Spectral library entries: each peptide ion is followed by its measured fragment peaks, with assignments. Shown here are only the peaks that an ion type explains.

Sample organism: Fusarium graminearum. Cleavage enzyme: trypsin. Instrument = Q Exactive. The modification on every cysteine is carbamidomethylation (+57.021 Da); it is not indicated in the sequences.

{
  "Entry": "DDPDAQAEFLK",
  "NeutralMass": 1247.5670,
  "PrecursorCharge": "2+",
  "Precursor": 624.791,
  "mz_values": [88.040, 101.072, 102.056, 120.081, 129.103, 130.087, 147.113, 185.093, 200.104, 203.067, 213.088, 231.062, 260.198, 277.119, 284.125, 348.156, 400.185, 407.266, 412.183, 509.766, 536.309, 607.347, 612.264, 735.403, 806.442, 921.470, 1018.523],
  "intensity_values": [0.10, 0.08, 0.08, 0.49, 0.33, 0.28, 0.49, 0.35, 0.08, 0.30, 0.81, 0.23, 0.17, 0.08, 0.28, 0.13, 0.08, 0.27, 0.19, 1.00, 0.17, 0.41, 0.15, 0.25, 0.66, 0.75, 0.29],
  "label": ["a1", "immonium Q", "immonium E", "immonium F", "y1-H2O", "y1-NH3", "y1", "internal DP-CO", "internal AQ", "a2", "internal DP", "b2", "y2", "internal EF", "internal PDA", "internal AEF", "internal AQAE", "y3", "internal PDAQ", "y9 2+", "y4", "y5", "internal PDAQAE", "y6", "y7", "y8", "y9"]
}
Chance of being right: 99%

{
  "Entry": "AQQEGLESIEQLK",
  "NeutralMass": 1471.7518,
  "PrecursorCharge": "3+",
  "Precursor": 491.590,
  "mz_values": [102.056, 129.103, 130.087, 147.113, 173.129, 183.077, 200.103, 201.124, 240.099, 258.109, 260.197, 315.131, 328.162, 370.247, 371.191, 371.232, 388.256, 458.225, 496.220, 499.292, 514.228, 517.300, 630.384, 717.416, 828.448, 846.460],
  "intensity_values": [0.81, 0.42, 0.33, 0.63, 0.47, 0.18, 0.37, 0.19, 0.42, 0.54, 0.33, 0.28, 0.16, 0.17, 0.15, 0.19, 0.21, 0.16, 0.16, 0.36, 0.31, 1.00, 0.29, 0.88, 0.27, 0.30],
  "label": ["immonium E", "y1-H2O", "y1-NH3", "y1", "internal SI-CO", "b2-NH3", "b2", "internal SI", "internal QE-H2O", "internal QE", "y2", "internal QEG", "b3", "y3-H2O", "internal IEQ", "y3-NH3", "y3", "internal SIEQ", "b5-H2O", "y4-H2O", "b5", "y4", "y5", "y6", "y7-H2O", "y7"]
}
Chance of being right: 99%

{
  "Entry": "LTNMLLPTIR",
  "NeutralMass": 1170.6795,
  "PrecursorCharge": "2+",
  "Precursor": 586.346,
  "mz_values": [86.097, 87.056, 175.119, 187.144, 197.129, 199.108, 215.140, 216.098, 218.096, 246.091, 311.172, 329.186, 359.175, 486.305, 599.390, 712.472, 843.514, 957.555],
  "intensity_values": [1.00, 0.11, 0.16, 0.18, 0.13, 0.05, 0.10, 0.11, 0.09, 0.08, 0.13, 0.11, 0.07, 0.52, 0.46, 0.39, 0.14, 0.30],
  "label": ["immonium L/I", "immonium N", "y1", "a2", "b2-H2O", "internal PT", "b2", "internal TN", "internal NM-CO", "internal NM", "b3-H2O", "b3", "internal NML", "y4", "y5", "y6", "y7", "y8"]
}
Chance of being right: 99%